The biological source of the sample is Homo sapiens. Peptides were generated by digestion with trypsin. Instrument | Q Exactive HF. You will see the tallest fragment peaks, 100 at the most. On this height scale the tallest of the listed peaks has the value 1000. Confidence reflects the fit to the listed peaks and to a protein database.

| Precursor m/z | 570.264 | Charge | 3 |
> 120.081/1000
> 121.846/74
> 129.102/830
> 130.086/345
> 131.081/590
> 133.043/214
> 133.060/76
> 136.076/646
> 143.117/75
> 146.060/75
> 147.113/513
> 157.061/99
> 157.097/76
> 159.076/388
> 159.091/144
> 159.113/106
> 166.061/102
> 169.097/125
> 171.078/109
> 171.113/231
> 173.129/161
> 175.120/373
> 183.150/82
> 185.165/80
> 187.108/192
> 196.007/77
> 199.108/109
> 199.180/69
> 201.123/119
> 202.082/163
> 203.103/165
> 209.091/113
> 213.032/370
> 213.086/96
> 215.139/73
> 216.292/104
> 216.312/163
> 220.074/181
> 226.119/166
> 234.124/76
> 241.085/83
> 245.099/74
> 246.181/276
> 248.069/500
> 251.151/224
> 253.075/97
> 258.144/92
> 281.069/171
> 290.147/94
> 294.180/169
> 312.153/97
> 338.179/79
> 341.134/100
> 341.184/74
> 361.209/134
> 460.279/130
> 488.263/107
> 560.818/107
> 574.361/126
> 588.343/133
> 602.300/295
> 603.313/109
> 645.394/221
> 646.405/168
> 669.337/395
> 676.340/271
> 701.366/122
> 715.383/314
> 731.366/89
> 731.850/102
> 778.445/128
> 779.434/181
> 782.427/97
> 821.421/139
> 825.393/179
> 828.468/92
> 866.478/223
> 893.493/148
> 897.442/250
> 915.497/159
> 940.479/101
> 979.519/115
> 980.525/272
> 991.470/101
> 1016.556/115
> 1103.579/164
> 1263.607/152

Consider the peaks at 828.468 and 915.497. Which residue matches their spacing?
The spacing of 87.029 matches serine (S), whose residue mass is 87.032.

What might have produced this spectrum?
SC(cam)PTC(cam)STSLLNGHFK
Probability correct: 99%
Also possible: -

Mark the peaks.
F immonium = 120.081, y1-H2O = 129.102, y1-NH3 = 130.086, C(cam) immonium = 133.043, y1 = 147.113, a2 = 220.074, b2 = 248.069, y2 = 294.180, y4 = 488.263, y5 = 602.300, y6 = 715.383, y13(2+) = 731.366, y7 = 828.468, y8 = 915.497, y9 = 1016.556, y10 = 1103.579, y11 = 1263.607